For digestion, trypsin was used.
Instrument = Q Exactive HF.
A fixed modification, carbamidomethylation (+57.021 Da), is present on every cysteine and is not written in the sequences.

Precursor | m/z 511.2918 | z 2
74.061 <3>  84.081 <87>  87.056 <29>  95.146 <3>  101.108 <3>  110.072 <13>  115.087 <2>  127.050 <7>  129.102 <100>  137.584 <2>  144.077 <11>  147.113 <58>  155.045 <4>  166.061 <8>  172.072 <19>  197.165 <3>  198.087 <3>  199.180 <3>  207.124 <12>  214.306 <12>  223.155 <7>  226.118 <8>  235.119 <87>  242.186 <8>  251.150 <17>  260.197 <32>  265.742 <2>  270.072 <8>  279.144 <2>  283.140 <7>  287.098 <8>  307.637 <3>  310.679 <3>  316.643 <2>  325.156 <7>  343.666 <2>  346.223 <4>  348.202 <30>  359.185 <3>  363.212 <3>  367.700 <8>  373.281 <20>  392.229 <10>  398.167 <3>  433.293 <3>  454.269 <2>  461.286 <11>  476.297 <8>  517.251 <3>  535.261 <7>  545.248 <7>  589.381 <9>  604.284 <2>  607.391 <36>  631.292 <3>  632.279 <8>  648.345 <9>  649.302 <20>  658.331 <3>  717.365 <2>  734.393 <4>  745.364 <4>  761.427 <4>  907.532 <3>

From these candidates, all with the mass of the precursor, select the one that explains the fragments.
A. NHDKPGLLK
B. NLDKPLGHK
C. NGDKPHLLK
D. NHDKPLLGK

NGDKPHLLK, option C.

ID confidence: 0.99
Fragment assignments:
| m/z | ion |
|---|---|
| 84.08 | imm. K-17 |
| 87.06 | a1 |
| 101.11 | imm. K |
| 110.07 | imm. H |
| 129.10 | y1-18 |
| 144.08 | a2 |
| 147.11 | y1 |
| 155.05 | b2-17 |
| 172.07 | b2 |
| 242.19 | y2-18 |
| 260.20 | y2 |
| 270.07 | b3-17 |
| 287.10 | b3 |
| 316.64 | b6-17^2+ |
| 325.16 | b6^2+ |
| 348.20 | int(PHL) |
| 363.21 | int(KPH) |
| 373.28 | y3 |
| 398.17 | b4-17 |
| 454.27 | y8^2+ |
| 461.29 | int(PHLL) |
| 476.30 | int(KPHL) |
| 607.39 | y5 |
| 631.29 | b6-18 |
| 632.28 | b6-17 |
| 649.30 | b6 |
| 745.36 | b7-17 |
| 907.53 | y8 |